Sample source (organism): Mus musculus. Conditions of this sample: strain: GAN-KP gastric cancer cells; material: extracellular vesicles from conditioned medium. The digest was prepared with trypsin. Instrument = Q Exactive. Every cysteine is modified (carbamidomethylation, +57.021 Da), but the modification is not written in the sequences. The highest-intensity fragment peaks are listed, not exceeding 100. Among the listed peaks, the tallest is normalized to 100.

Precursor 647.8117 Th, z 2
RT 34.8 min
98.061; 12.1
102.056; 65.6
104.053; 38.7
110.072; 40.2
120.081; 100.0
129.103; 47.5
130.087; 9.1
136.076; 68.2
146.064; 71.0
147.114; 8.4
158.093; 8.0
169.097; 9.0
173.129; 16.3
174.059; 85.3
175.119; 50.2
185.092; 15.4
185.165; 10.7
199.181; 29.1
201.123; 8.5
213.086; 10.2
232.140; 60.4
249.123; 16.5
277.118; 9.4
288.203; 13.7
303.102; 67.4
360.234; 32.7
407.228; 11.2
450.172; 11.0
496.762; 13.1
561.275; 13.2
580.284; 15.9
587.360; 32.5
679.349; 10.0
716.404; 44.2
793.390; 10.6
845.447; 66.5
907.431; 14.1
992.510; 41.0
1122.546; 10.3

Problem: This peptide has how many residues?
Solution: 10 residues in total.

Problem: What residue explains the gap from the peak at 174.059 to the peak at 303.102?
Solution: A gap of 129.043 fits glutamate (E), residue mass 129.043.

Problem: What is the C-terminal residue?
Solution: R, that is, arginine.

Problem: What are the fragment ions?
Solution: 175.119 [y1], 232.140 [y2], 360.234 [y3], 587.360 [y5], 716.404 [y6], 845.447 [y7], 992.510 [y8], 496.762 [y8++], 561.275 [y9++], 174.059 [b1], 303.102 [b2], 450.172 [b3], 158.093 [y1-NH3], 146.064 [a1], 249.123 [int(EF-CO)], 277.118 [int(EF)], 102.056 [imm(E)], 104.053 [imm(M)], 120.081 [imm(F)]

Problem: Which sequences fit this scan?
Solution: (+42.01)-MEFEENLKGR (firm)

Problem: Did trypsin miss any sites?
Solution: It contains 1, located after K8.

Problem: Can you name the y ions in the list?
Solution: y1, y2, y3, y5, y6, y7, y8 and y9.